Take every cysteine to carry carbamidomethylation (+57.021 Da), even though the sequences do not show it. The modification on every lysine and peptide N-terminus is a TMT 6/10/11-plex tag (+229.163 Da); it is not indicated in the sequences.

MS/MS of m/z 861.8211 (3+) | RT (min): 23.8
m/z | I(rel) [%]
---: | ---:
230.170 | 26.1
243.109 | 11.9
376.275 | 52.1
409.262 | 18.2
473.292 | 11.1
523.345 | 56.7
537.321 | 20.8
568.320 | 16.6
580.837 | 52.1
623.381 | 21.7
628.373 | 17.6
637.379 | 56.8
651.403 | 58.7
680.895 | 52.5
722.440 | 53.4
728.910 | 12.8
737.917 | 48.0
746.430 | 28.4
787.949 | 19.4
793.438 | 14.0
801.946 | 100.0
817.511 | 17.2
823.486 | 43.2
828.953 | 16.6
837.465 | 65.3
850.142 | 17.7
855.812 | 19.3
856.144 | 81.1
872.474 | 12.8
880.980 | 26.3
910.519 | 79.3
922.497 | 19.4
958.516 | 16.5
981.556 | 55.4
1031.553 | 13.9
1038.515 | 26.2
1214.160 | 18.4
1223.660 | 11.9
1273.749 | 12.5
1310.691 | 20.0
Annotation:
cleaved tag	230.170
NQ internal	243.109
y1	376.275
b3^2+	409.262
b4^2+	473.292
y2	523.345
b5^2+	537.321
b6^2+	580.837
b7-18^2+	628.373
b7^2+	637.379
y3	651.403
b8^2+	680.895
y4	722.440
b9-18^2+	728.910
b9^2+	737.917
b10-17^2+	793.438
b10^2+	801.946
b3	817.511
y5	823.486
b11-17^2+	828.953
b11^2+	837.465
precursor-18^3+	855.812
precursor-17^3+	856.144
b12-17^2+	872.474
b12^2+	880.980
y6	910.519
b13-18^2+	922.497
b14-17^2+	958.516
y7	981.556
y9	1223.660
b7	1273.749
y10	1310.691
Top hit: KTEQQSLSNQASTAQFK, probability 0.99
Modified residues: only the fixed ones
Mass error: +5.5 ppm
Intensity explained: 88%
Cleavages seen: 14 of 16
Protein match: Flagellar motor switch protein FliN (fliN, A0A6P1ZJV5)
Location: 80-96
Species: Oceanidesulfovibrio marinus

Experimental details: Taxon: Oceanidesulfovibrio marinus. The sample: run type: fraction series; strain: CS1; material: cells. The protease used was trypsin. Fragmentation by HCD; spectra measured on Q Exactive Plus.